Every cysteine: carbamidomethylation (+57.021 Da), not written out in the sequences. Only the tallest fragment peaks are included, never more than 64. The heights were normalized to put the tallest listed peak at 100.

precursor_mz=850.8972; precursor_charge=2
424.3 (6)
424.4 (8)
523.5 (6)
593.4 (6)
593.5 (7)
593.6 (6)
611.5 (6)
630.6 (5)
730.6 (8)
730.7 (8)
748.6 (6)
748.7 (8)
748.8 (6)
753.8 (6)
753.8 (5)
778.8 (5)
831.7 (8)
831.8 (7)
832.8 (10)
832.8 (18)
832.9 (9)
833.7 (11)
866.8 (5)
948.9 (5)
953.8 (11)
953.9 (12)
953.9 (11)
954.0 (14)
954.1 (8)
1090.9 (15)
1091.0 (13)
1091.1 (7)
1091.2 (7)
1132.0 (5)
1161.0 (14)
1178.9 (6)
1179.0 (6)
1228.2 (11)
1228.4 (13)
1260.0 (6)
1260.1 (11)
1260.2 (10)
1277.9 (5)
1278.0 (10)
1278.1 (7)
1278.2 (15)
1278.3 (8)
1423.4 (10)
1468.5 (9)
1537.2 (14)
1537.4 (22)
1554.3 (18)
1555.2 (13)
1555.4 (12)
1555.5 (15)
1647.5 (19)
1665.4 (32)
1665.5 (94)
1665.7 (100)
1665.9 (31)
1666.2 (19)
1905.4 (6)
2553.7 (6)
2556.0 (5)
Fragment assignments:
y3: 424.4
y4: 523.5
y6: 753.8
y7: 866.8
y8: 953.9
y9: 1090.9
b5: 611.5
b6: 748.7
b8: 948.9
b10: 1178.9
b11: 1278.0
b5-18: 593.5
b6-18: 730.6
b11-18: 1260.0
Leading candidate: ESQEHHSLTEVYNK [99%]
PTMs: none | Formula: C72H109N21O27 | Theoretical neutral mass: 1699.7802 Da | Matched intensity: 13% | Backbone bonds with an ion: 6 of 13 | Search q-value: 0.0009 | Precursor neutral mass: 1699.780 Da | Residues the ladder does not order: E1-H5, T9-E10, Y12-K14

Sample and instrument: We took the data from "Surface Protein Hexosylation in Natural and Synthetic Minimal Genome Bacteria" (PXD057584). Species in the dataset: Mycoplasmoides genitalium G37 and Mycoplasma mycoides subsp. capri str. GM12. Recorded for this sample: strain: JCVI-Syn3A; material: membrane-enriched cell fraction; genotype: synthetic minimal genome; medium: SP4 medium with 3 mg/mL maltose; time: stationary phase; extract: trypsin/Lys-C digest, C18 cleanup. Enzyme used for proteolysis: trypsin. MS/MS acquired on LTQ Orbitrap Velos Pro. Low-resolution MS/MS; allow 0.5 m/z on fragment masses.